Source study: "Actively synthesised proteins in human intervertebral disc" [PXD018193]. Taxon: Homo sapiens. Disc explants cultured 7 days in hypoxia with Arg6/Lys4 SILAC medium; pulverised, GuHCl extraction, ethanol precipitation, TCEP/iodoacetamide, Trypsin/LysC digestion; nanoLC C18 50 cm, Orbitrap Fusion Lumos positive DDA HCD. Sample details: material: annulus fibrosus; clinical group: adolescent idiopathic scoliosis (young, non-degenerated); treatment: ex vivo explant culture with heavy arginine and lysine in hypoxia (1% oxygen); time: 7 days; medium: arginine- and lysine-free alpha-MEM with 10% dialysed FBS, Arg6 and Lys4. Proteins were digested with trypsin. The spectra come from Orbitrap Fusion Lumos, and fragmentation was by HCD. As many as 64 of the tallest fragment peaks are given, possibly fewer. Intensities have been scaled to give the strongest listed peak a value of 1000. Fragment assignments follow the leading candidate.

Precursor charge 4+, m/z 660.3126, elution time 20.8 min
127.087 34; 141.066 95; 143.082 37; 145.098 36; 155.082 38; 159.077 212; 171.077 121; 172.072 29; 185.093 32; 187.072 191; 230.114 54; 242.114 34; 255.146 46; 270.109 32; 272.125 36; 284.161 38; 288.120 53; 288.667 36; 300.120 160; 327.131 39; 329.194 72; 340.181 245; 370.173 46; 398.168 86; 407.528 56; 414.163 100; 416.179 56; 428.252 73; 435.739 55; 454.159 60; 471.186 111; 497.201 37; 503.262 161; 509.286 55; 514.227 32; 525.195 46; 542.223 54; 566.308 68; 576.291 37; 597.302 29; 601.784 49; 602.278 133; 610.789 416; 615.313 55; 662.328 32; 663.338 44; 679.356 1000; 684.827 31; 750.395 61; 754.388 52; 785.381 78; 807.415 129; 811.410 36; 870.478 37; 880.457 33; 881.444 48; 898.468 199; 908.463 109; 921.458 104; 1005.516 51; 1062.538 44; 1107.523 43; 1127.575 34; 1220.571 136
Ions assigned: int TAG at 230.114; int PGS at 242.114; a3 at 255.146; int PDG at 270.109; y7²⁺ at 340.181; b4 at 370.173; y7-NH3 at 662.328; y7 at 679.356; y9 at 807.415; y10 at 908.463
Likeliest peptide: QPGSHQHSEQQQVC(cam)VTAGTGAPDGR(+6)
Confidence in the match: unlikely
Precursor neutral mass: 2637.221 Da